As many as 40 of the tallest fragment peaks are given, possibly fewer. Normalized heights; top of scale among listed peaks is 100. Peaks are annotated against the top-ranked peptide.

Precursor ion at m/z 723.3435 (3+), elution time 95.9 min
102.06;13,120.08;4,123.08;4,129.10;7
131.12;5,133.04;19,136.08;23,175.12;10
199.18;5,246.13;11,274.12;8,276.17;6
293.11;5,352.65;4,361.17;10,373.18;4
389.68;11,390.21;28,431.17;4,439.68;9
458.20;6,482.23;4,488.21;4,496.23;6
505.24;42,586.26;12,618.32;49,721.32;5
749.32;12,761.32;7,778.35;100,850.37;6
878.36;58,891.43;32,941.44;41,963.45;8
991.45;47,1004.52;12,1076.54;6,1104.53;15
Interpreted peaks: y1 at 175.12 | y2 at 276.17 | y3 at 390.21 | y4 at 505.24 | y5 at 618.32 | y6 at 778.35 | y6 2+ at 389.68 | y7 at 891.43 | y8 at 1004.52 | y15 2+ at 941.44 | y3-NH3 at 373.18 | y4-NH3 at 488.21 | y6-NH3 at 761.32 | int. LC(cam)-CO at 246.13 | int. LC(cam) at 274.12 | int. YE at 293.11 | int. ADRD at 458.20 | imm(E) at 102.06 | imm(C(cam)) at 133.04 | imm(Y) at 136.08
Best match: (carb)-NKADRDQYELLC(cam)LDNTR as its M+1 isotope (0.85); alternatively (carb)-N(deam)KADRDQYELLC(cam)LDNTR (0.05)
Backbone bonds with an ion: 9 of 16 | Protein: Serotransferrin (TF, P02787) | Species: Homo sapiens

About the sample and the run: Sample origin: Homo sapiens. The method of fragmentation was HCD.